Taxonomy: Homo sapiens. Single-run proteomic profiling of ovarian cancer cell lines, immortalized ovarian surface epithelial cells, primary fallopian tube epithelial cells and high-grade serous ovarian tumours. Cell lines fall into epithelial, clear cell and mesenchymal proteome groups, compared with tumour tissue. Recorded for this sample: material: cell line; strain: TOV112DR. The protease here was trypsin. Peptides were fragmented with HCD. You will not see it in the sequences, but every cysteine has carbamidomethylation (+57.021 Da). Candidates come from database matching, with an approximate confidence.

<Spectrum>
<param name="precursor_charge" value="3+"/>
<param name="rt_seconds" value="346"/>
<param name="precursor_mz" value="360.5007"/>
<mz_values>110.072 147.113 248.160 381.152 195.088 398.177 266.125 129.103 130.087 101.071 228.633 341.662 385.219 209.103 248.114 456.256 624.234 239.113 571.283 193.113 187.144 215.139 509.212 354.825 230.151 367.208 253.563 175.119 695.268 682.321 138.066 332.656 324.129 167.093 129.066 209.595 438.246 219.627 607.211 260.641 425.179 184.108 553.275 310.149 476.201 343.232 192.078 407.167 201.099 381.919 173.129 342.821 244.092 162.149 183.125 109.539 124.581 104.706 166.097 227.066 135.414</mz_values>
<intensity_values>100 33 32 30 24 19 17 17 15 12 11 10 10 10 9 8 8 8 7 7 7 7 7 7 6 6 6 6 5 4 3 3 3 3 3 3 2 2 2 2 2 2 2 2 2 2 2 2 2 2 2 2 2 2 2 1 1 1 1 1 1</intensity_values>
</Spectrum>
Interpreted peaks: {"101.071": "immonium Q", "110.072": "immonium H", "129.066": "int GA", "129.103": "y1-H2O+", "130.087": "y1-NH3+", "147.113": "y1+", "167.093": "a2+", "184.108": "y3-H2O++", "193.113": "y3++", "195.088": "b2+", "209.103": "int AH", "219.627": "y4-H2O++", "228.633": "y4++", "230.151": "y2-H2O+", "239.113": "int HT", "244.092": "int DQ", "248.114": "b3-H2O+", "248.160": "y2+", "266.125": "b3+", "310.149": "int AHT", "324.129": "int DAH", "341.662": "y6-NH3++", "354.825": "p-NH3+++", "367.208": "y3-H2O+", "381.152": "b4+", "385.219": "y3+", "425.179": "int DAHT", "438.246": "y4-H2O+", "456.256": "y4+", "509.212": "b5+", "553.275": "y5-H2O+", "571.283": "y5+", "607.211": "b6-NH3+", "624.234": "b6+", "682.321": "y6-NH3+", "695.268": "b7+"}
Top hit: HGADQDAHTK (prob. 99%)
Mods: none
Monoisotopic mass: 1078.4792 Da
Mass error: +1.0 ppm
Matched intensity: 84%
Protein match: Ankyrin-2 (ANK2, Q01484)
Measured neutral mass: 1078.480 Da
Order not shown by the fragments: H1-G2